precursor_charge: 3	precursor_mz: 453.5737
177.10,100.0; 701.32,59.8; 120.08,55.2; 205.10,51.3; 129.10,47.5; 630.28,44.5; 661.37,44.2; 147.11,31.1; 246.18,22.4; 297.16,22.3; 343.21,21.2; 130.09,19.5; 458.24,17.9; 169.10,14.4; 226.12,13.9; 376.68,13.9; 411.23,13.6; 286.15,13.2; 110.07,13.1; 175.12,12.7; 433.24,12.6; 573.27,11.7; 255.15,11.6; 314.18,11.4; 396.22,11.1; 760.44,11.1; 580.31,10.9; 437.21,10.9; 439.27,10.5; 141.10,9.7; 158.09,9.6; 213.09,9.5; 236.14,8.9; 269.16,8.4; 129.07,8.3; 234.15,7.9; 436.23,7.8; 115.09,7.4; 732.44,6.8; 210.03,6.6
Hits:
- AKAPAPDQFAQSK, 90%
Mods: none
Formula: C60H95N17O19
Calculated monoisotopic mass: 1357.6990 Da
Share of listed intensity explained: 24%
Backbone bonds with an ion: 5 of 12
Protein: Uncharacterized protein (Esi_0021_0044, D7FR40)
Organism: Ectocarpus siliculosus
Order not fixed by the main ion series: A1-A5, P6-Q8, A10-Q11
What each peak is: 147.11 = y1 | 234.15 = y2 | 433.24 = y4 | 580.31 = y5 | 439.27 = b5 | 129.10 = y1-H2O | 130.09 = y1-NH3 | 120.08 = imm F

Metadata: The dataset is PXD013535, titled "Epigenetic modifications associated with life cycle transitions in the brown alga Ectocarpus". The biological material was derived from Ectocarpus siliculosus. Recorded for this sample: strain: Ec32; material: histones from isolated nuclei; extract: acid-extracted histones, SDS-PAGE gel band, protease digest. The sample was digested using trypsin. Acquisition details: instrument Q Exactive HF-X, fragmentation HCD.